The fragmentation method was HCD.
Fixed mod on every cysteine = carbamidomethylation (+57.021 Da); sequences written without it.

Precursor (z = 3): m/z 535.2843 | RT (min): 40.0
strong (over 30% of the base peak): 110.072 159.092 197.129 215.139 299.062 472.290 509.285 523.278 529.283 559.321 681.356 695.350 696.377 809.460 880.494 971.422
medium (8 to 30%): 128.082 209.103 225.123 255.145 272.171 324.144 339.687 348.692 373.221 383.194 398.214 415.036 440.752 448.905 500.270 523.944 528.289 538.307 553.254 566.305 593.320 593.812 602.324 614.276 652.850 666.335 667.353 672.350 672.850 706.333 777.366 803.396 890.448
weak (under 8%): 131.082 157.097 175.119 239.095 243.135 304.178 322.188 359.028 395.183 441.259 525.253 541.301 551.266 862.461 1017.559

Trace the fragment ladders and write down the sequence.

The precursor sits at m/z 535.2843 with charge 3+, so the neutral mass is 1602.831 Da.

y ions read from the C-terminal end; the starting point is water plus a proton (19.018):
y1 175.119: +156.101 = R
y2 272.171: +97.052 = P
y3 373.221: +101.050 = T
y4 472.290: +99.069 = V
y5 559.321: +87.031 = S
y6 696.377: +137.056 = H
y7 809.460: +113.083 = L/I
y8 880.494: +71.034 = A
y9 1017.559: +137.065 = H
Gap between the last y ion and the whole peptide (MH+): 586.28 = a gap, left open

Partial sequence: [586.28]HALHSVTPR. L stands for leucine or isoleucine, which have the same mass.

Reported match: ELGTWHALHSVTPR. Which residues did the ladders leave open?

The gap of 586.28 is ELGTW, calculated 586.275.
The peptide's calculated mass is 1602.827 Da.

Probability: 0.99
Ion assignments: immonium H at 110.07, immonium W at 159.09, y1 at 175.12, internal HA at 209.10, a2 at 215.14, b2-H2O at 225.12, b2 at 243.14, y2-NH3 at 255.15, y2 at 272.17, internal HAL at 322.19, internal WH at 324.14, y6-H2O++ at 339.69, y6++ at 348.69, y3 at 373.22, b4-H2O at 383.19, internal WHA at 395.18, y8++ at 440.75, y4 at 472.29, y9-H2O++ at 500.27, y9++ at 509.29, p-H2O+++ at 529.28, y5-H2O at 541.30, y5 at 559.32, y10-H2O++ at 593.32, y10-NH3++ at 593.81, y10++ at 602.32, y11++ at 652.85, y12-H2O++ at 672.35, y12-NH3++ at 672.85, y12++ at 681.36, y6 at 696.38, b6-H2O at 706.33, b7-H2O at 777.37, y7 at 809.46, y8 at 880.49, b8-H2O at 890.45, y9 at 1017.56